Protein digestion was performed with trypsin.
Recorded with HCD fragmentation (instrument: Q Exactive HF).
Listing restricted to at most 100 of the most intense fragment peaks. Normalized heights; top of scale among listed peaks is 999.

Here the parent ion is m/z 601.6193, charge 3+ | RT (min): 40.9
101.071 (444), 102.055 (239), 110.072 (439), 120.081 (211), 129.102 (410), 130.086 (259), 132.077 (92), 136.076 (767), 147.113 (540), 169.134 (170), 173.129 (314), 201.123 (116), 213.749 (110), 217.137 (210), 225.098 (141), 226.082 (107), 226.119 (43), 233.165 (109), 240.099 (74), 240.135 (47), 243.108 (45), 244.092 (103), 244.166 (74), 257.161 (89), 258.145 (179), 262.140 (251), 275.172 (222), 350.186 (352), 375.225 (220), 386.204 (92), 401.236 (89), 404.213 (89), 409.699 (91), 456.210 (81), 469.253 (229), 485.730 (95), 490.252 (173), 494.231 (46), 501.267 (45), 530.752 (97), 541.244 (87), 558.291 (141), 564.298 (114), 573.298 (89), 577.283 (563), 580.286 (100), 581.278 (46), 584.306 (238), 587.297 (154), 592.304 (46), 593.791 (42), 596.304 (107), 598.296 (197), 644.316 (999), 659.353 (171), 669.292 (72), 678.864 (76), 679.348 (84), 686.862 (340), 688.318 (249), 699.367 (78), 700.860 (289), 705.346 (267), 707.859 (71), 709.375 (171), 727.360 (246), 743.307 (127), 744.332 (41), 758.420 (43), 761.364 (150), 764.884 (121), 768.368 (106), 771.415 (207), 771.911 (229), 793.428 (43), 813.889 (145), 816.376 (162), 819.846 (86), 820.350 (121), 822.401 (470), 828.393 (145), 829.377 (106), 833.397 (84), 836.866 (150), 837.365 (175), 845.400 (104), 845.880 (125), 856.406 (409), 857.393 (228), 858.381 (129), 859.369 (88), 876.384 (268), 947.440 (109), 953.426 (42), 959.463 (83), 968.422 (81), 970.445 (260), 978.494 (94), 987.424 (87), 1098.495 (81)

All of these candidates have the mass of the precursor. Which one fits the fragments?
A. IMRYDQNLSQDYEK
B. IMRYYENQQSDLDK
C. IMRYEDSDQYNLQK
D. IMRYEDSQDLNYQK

B, that is, IMRYYENQQSDLDK.

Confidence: secure, 99%
Interpreted peaks: immonium Q at 101.071 | immonium E at 102.055 | y1-H2O at 129.102 | y1-NH3 at 130.086 | immonium Y at 136.076 | y1 at 147.113 | b3++ at 201.123 | a2 at 217.137 | y2 at 262.140 | y3 at 375.225 | b3 at 401.236 | b7++ at 485.730 | y4 at 490.252 | b8-NH3++ at 541.244 | b4 at 564.298 | y5 at 577.283 | y6-NH3 at 688.318 | a5 at 699.367 | y6 at 705.346 | b5 at 727.360 | y7-NH3 at 816.376 | b13-NH3++ at 820.350 | y7 at 833.397 | y13-NH3++ at 836.866 | y13-NH3++ isotope at 837.365 | b6 at 856.406 | y8 at 947.440 | b7-NH3 at 953.426 | b7 at 970.445 | b8 at 1098.495
Likely interfering peptide: GSCSRAVNREINLQDYEGHQK (4+, m/z 601.79): y2 at 275.172 | y4 at 469.253 | y5 at 598.296 | y6 at 761.364 | y7 at 876.384